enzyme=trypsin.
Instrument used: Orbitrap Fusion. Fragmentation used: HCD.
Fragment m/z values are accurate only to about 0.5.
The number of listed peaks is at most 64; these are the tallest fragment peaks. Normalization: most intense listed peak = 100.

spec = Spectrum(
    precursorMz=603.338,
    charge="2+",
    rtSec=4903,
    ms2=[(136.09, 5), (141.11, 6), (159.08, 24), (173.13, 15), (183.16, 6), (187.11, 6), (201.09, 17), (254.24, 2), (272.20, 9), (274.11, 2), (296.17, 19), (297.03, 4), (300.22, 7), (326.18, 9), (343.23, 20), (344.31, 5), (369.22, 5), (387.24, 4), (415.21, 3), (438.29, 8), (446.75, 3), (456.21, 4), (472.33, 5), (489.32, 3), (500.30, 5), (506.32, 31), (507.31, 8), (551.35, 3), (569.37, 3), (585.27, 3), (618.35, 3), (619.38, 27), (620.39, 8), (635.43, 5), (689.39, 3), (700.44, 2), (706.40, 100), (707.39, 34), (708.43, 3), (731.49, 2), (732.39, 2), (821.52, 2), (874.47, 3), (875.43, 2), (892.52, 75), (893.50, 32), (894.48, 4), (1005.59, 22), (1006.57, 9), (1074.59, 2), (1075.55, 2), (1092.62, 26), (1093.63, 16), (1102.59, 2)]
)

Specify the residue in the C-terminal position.
A = alanine.

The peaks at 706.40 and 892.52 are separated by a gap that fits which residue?
With a residue mass of 186.08, tryptophan (W) matches the gap of 186.12.

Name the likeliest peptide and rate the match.
ISLWSLYPRA (99%)

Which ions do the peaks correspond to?
y6 706.40; y7 892.52; y6 iso1 707.39; y7 iso1 893.50; y4 506.32; y5 619.38; y9 1092.62; imm(W) 159.08; y8 1005.59; y3 343.23; b3-H2O 296.17; b2 201.09; y9 iso1 1093.63; a2 173.13; y8 iso1 1006.57; y3-NH3 326.18; y5 iso1 620.39; y4 iso1 507.31; b2-H2O 183.16; b4 500.30; a4 472.33; imm(Y) 136.09; y4-NH3 489.32; y7++ 446.75; b5-H2O 569.37; y6-NH3 689.39; y7-H2O 874.47; y9-H2O 1074.59; b6 700.44

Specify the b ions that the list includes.
b2, b4 and b6.